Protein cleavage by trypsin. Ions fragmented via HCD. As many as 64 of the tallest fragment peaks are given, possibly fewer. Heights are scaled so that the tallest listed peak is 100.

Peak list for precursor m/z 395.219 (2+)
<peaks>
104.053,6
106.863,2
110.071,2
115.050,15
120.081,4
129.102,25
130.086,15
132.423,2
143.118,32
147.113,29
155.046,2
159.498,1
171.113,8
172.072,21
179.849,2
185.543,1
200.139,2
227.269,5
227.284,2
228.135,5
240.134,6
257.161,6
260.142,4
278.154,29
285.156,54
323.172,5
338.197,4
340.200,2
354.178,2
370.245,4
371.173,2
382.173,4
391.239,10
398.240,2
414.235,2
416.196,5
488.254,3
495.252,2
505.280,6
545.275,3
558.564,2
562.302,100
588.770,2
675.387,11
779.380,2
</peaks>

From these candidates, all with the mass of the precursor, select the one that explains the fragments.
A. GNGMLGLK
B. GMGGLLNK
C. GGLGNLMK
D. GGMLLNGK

C, that is, GGLGNLMK.

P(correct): 0.99
Labelled peaks:
104.053	Imm-M
115.050	b(2)
129.102	y(1)-H2O
130.086	y(1)-NH3
143.118	int GL-CO
147.113	y(1)
171.113	int GL
172.072	int GN
200.139	a(3)
228.135	b(3)
257.161	a(4)
260.142	y(2)-H2O
278.154	y(2)
285.156	b(4)
338.197	y(6)++
382.173	b(5)-NH3
391.239	y(3)
398.240	int LGNL
416.196	int GNLM
488.254	y(4)-NH3
495.252	b(6)-NH3
505.280	y(4)
545.275	y(5)-NH3
562.302	y(5)
675.387	y(6)